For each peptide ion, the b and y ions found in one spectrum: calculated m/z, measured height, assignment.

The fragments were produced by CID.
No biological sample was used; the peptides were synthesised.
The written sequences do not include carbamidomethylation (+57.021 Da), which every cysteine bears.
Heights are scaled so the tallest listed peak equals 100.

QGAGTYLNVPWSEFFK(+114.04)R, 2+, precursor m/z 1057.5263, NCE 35
417.257 | 2 y(2)
564.325 | 3 y(3)
711.394 | 6 y(4)
712.359 | 2 y(10) 2+
768.902 | 2 y(11) 2+
840.436 | 3 y(5)
850.433 | 4 y(12) 2+
900.957 | 1 y(13) 2+
904.452 | 4 b(9)
927.468 | 6 y(6)
929.468 | 2 y(14) 2+
964.986 | 1 y(15) 2+
993.497 | 2 y(16) 2+
1113.548 | 2 y(7)
1210.600 | 100 y(8)
1309.669 | 11 y(9)
1423.712 | 13 y(10)
1536.796 | 7 y(11)
1699.859 | 2 y(12)

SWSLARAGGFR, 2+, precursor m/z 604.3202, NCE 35
175.119 | 16 y(1)
274.119 | 68 b(2)
322.187 | 7 y(2)
332.188 | 5 y(6) 2+
361.151 | 27 b(3)
367.706 | 5 y(7) 2+
379.209 | 7 y(3)
424.248 | 18 y(8) 2+
436.230 | 41 y(4)
467.764 | 27 y(9) 2+
474.235 | 5 b(4)
507.267 | 100 y(5)
517.264 | 5 b(10) 2+
545.272 | 5 b(5)
560.804 | 7 y(10) 2+
701.373 | 41 b(6)
734.406 | 7 y(7)
772.410 | 9 b(7)
829.432 | 20 b(8)
847.490 | 7 y(8)
886.453 | 20 b(9)
934.522 | 9 y(9)
1033.521 | 75 b(10)

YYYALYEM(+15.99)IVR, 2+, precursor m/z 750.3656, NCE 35
274.187 | 15 y(2)
327.134 | 25 b(2)
332.178 | 2 y(5) 2+
387.271 | 11 y(3)
413.710 | 3 y(6) 2+
470.252 | 10 y(7) 2+
490.197 | 24 b(3)
505.771 | 8 y(8) 2+
534.307 | 21 y(4)
561.234 | 21 b(4)
587.302 | 35 y(9) 2+
663.349 | 51 y(5)
668.834 | 5 y(10) 2+
674.318 | 59 b(5)
826.413 | 100 y(6)
837.382 | 30 b(6)
939.497 | 39 y(7)
966.424 | 18 b(7)
1010.534 | 42 y(8)
1113.460 | 8 b(8)
1173.597 | 32 y(9)
1226.544 | 21 b(9)
1325.612 | 32 b(10)
1336.661 | 4 y(10)

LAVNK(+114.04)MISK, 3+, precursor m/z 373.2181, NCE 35
147.113 | 8 y(1)
185.128 | 20 b(2)
234.145 | 20 y(2)
239.638 | 3 y(4) 2+
284.197 | 3 b(3)
320.692 | 7 b(5) 2+
347.229 | 27 y(3)
360.707 | 19 y(5) 2+
386.213 | 4 b(6) 2+
398.240 | 4 b(4)
417.729 | 15 y(6) 2+
442.755 | 3 b(7) 2+
467.263 | 100 y(7) 2+
478.269 | 14 y(4)
486.271 | 3 b(8) 2+
502.781 | 68 y(8) 2+
720.407 | 3 y(5)
771.418 | 5 b(6)

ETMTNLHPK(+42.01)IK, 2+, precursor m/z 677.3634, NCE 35
231.098 | 2 b(2)
260.197 | 2 y(2)
362.138 | 2 b(3)
389.253 | 2 y(6) 2+
414.189 | 2 b(7) 2+
430.302 | 6 y(3)
446.274 | 4 y(7) 2+
462.716 | 2 b(8) 2+
496.798 | 10 y(8) 2+
527.355 | 100 y(4)
547.769 | 12 b(9) 2+
562.318 | 31 y(9) 2+
577.229 | 7 b(5)
604.311 | 2 b(10) 2+
612.842 | 34 y(10) 2+
664.414 | 50 y(5)
690.313 | 4 b(6)
777.498 | 15 y(6)
827.372 | 54 b(7)
891.541 | 17 y(7)
924.424 | 2 b(8)
992.589 | 17 y(8)
1094.530 | 10 b(9)
1123.629 | 5 y(9)
1207.614 | 14 b(10)
1224.677 | 6 y(10)

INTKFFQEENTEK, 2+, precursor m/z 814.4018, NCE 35
276.155 | 5 y(2)
329.182 | 5 b(3)
375.169 | 4 y(6) 2+
377.203 | 7 y(3)
439.199 | 8 y(7) 2+
440.240 | 6 b(7) 2+
457.277 | 6 b(4)
491.246 | 15 y(4)
504.761 | 2 b(8) 2+
512.733 | 2 y(8) 2+
569.282 | 10 b(9) 2+
586.267 | 17 y(9) 2+
604.345 | 18 b(5)
620.289 | 25 y(5)
626.304 | 40 b(10) 2+
650.314 | 7 y(10) 2+
676.828 | 9 b(11) 2+
700.838 | 18 y(11) 2+
741.349 | 10 b(12) 2+
749.331 | 33 y(6)
751.414 | 25 b(6)
757.860 | 7 y(12) 2+
877.390 | 30 y(7)
879.472 | 15 b(7)
1008.515 | 23 b(8)
1024.458 | 100 y(8)
1137.557 | 21 b(9)
1171.527 | 47 y(9)
1251.600 | 10 b(10)
1299.622 | 2 y(10)
1352.648 | 12 b(11)
1481.691 | 26 b(12)

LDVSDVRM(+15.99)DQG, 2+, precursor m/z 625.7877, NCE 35
204.098 | 4 y(2)
229.118 | 12 b(2)
319.125 | 2 y(3)
328.187 | 17 b(3)
415.219 | 10 b(4)
418.682 | 7 y(7) 2+
462.198 | 3 y(8) 2+
466.160 | 9 y(4)
511.732 | 81 y(9) 2+
524.242 | 17 b(9) 2+
530.246 | 28 b(5)
569.246 | 4 y(10) 2+
588.272 | 100 b(10) 2+
629.314 | 2 b(6)
721.330 | 42 y(6)
785.415 | 13 b(7)
836.357 | 47 y(7)
923.389 | 82 y(8)
932.451 | 9 b(8)
1022.457 | 20 y(9)
1047.478 | 26 b(9)
1137.484 | 4 y(10)

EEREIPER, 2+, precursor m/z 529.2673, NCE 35
175.119 | 18 y(1)
259.092 | 3 b(2)
400.225 | 38 y(6) 2+
401.214 | 23 y(3)
415.194 | 5 b(3)
464.746 | 100 y(7) 2+
514.298 | 19 y(4)
544.236 | 5 b(4)
643.341 | 6 y(5)
657.320 | 15 b(5)
754.373 | 2 b(6)
883.416 | 23 b(7)